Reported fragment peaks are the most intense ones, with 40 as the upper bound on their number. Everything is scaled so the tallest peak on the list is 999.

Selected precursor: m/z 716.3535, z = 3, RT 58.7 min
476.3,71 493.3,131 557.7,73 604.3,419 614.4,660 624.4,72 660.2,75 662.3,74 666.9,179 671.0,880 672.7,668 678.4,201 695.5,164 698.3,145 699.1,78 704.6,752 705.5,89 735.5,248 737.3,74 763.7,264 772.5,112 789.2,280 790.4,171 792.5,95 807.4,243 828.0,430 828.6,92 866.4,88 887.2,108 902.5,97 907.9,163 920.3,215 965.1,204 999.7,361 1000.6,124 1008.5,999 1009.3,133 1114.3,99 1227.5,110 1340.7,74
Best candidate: ITQNFPGEINLIENAC(+57.02)NSL
P(correct): 90%
Formula: C92H147N25O32S
Theoretical neutral mass: 2146.0365 Da
Error: +1.0 ppm
Matched intensity: 57%
Bonds covered: 10 of 18
Peaks accounted for:
476.3,71[y4-NH3] 493.3,131[y4] 557.7,73[b10^2] 604.3,419[b5] 614.4,660[b11^2] 624.4,72[?] 660.2,75[y6-H2O] 662.3,74[?] 666.9,179[?] 671.0,880[b12^2] 672.7,668[?] 678.4,201[y6] 695.5,164[?] 698.3,145[?] 699.1,78[?] 704.6,752[?] 705.5,89[?] 735.5,248[b13^2] 737.3,74[?] 763.7,264[?] 772.5,112[?] 789.2,280[?] 790.4,171[?] 792.5,95[b14^2] 807.4,243[y7] 828.0,430[b15^2] 828.6,92[?] 866.4,88[?] 887.2,108[?] 902.5,97[y8-H2O] 907.9,163[b16^2] 920.3,215[?] 965.1,204[b17^2] 999.7,361[b18-H2O^2] 1000.6,124[?] 1008.5,999[b18^2] 1009.3,133[?] 1114.3,99[?] 1227.5,110[?] 1340.7,74[b12]

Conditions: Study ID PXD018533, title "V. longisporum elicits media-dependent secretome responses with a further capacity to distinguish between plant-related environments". The analysed material came from Verticillium longisporum. Conditions of this sample: strain: Vl43; material: culture supernatant (exoproteome); medium: simulated xylem medium; time: 4 days in test medium after 4 days pre-culture. The peptides come from proteins digested with trypsin. Measured on LTQ Orbitrap Velos (CID). MS2 resolution: low (0.5 m/z tolerance).